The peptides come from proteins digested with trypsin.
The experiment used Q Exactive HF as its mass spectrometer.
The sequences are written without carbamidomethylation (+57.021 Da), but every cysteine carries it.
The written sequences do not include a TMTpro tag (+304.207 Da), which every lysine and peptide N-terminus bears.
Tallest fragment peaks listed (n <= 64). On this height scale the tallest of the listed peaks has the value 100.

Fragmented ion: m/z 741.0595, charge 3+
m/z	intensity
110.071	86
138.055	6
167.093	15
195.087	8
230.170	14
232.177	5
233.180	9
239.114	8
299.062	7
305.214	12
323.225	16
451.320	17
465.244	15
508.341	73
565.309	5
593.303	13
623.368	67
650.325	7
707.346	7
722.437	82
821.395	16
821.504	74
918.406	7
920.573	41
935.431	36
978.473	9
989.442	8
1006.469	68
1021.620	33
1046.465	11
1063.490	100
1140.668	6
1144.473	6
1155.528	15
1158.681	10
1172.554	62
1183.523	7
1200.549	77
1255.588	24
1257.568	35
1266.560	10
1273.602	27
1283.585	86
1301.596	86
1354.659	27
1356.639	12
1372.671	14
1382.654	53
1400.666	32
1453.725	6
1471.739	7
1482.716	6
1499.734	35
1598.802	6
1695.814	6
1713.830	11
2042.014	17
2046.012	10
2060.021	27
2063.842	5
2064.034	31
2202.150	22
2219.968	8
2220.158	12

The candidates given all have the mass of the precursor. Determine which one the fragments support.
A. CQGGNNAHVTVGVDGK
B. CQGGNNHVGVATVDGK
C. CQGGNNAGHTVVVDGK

The answer is CQGGNNAGHTVVVDGK, option C. Ion matches (b and y): 14 for A, 13 for B and 22 for C.

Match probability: 99%
Interpreted peaks: 451.32 = y1 +K, 508.34 = y2 +G, 623.37 = y3 +D, 722.44 = y4 +V, 821.50 = y5 +V, 920.57 = y6 +V, 1021.62 = y7 +T, 1158.68 = y8 +H, 465.24 = b1 +C, 593.30 = b2 +Q, 650.33 = b3 +G, 707.35 = b4 +G, 821.40 = b5 +N, 935.43 = b6 +N, 1006.47 = b7 +A, 1063.49 = b8 +G, 1200.55 = b9 +H, 1301.60 = b10 +T, 1400.67 = b11 +V, 1499.73 = b12 +V, 1598.80 = b13 +V, 1713.83 = b14 +D, 1140.67 = y8-H2O, 918.41 = b6-NH3, 989.44 = b7-NH3, 1046.47 = b8-NH3, 1183.52 = b9-NH3, 1283.59 = b10-H2O, 1382.65 = b11-H2O, 1482.72 = b12-NH3, 1695.81 = b14-H2O, 565.31 = a2, 978.47 = a7, 1172.55 = a9, 1273.60 = a10, 1372.67 = a11, 1471.74 = a12, 167.09 = GH-CO internal, 195.09 = GH internal, 239.11 = HT internal, 110.07 = H immonium, 305.21 = intact tag